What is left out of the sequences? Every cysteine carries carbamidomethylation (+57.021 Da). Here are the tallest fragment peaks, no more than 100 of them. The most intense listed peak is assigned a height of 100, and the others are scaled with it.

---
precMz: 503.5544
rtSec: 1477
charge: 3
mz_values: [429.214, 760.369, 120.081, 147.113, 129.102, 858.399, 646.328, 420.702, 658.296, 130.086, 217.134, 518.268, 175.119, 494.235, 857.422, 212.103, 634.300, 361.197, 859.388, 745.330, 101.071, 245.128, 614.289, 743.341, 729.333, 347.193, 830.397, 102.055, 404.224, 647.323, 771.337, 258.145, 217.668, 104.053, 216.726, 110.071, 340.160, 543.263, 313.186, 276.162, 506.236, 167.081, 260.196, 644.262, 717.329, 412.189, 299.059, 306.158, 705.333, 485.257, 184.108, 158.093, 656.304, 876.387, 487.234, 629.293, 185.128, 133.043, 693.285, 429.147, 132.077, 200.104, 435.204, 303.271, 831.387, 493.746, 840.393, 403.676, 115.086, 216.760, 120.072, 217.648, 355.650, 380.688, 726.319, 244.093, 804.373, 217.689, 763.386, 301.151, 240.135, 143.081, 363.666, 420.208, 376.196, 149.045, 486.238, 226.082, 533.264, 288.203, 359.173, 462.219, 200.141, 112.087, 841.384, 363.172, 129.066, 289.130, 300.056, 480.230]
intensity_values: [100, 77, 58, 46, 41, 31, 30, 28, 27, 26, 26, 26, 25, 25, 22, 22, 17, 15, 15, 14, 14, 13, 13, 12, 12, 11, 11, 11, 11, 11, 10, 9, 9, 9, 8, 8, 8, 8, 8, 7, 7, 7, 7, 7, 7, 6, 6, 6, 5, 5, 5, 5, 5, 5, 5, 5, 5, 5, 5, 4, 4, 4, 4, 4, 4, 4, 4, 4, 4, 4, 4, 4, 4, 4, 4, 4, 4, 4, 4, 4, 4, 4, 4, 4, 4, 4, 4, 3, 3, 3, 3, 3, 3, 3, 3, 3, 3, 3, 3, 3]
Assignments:
175.119 → y1
306.158 → y2
435.204 → y3
506.236 → y4
634.300 → y6
705.333 → y7
258.145 → b2
158.093 → y1-17
289.130 → y2-17
240.135 → b2-18
101.071 → imm Q
102.055 → imm E
104.053 → imm M
112.087 → imm R-17
133.043 → imm C(cam)
First choice: KEEECQAGAAEMR
Confidence: probable, 90%
Next best: nothing close
Chemical formula: C58H97N19O24S2
Theoretical neutral mass: 1507.6395 Da
Mass error: +1.2 ppm
Share of listed intensity explained: 11%
Source protein: CDK5 regulatory subunit-associated protein 3 (CDK5RAP3, Q96JB5)
Location: 146-158
Protein's organism: Homo sapiens
Observed mass: 1507.641 Da
Residues the ladder does not order: K1-E2, E3-Q6, G8-A9
Another precursor seems to contribute: FPNQNQTR (2+, m/z 502.75): b2 245.128, b3 359.173, y3 404.224, y4 518.268, y5 646.328, b6 729.333, y6 760.369, y7 857.422

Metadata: The analysed material came from Homo sapiens. Conditions of this sample: material: brain tissue; clinical group: idiopathic Parkinson's disease. Digestion: trypsin. Mass spectrometer: Q Exactive HF. Fragmentation method: HCD.